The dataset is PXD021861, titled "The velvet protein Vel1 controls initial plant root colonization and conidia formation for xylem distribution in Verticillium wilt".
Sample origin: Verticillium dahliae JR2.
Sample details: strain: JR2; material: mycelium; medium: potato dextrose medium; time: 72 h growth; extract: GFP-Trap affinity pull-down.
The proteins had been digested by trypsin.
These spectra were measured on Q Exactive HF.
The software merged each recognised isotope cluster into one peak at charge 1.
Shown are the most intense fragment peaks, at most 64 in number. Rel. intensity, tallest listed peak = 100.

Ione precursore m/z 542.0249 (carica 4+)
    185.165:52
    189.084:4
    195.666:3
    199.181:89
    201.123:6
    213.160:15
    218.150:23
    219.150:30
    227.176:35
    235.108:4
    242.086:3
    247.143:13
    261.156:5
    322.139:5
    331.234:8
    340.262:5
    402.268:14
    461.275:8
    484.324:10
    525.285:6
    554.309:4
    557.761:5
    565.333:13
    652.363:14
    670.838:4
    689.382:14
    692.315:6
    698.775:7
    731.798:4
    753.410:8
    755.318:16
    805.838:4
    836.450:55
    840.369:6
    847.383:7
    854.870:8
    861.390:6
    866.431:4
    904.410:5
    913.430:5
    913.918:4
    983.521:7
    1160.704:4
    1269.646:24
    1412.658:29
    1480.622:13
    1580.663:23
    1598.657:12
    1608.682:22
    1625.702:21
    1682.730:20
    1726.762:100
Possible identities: {"IILVTGANSGIGYDTSYALAK plus a calcium ion in place of two protons (+37.947 Da), site not determined": 0.90}
Fragment matches:
1726.762 → y17
199.181 → a2
185.165 → LV-CO internal
227.176 → b2
1412.658 → b14
218.150 → y2
1608.682 → y16-NH3
1625.702 → y16
213.160 → LV internal
402.268 → y4
652.363 → y6
565.333 → y5
1480.622 → y14-NH3
753.410 → y7
854.870 → y17-H2O^2
331.234 → y3
692.315 → y13^2
201.123 → y2-NH3
913.430 → y18^2
904.410 → y18-H2O^2
322.139 → SYA internal
340.262 → b3
235.108 → YA internal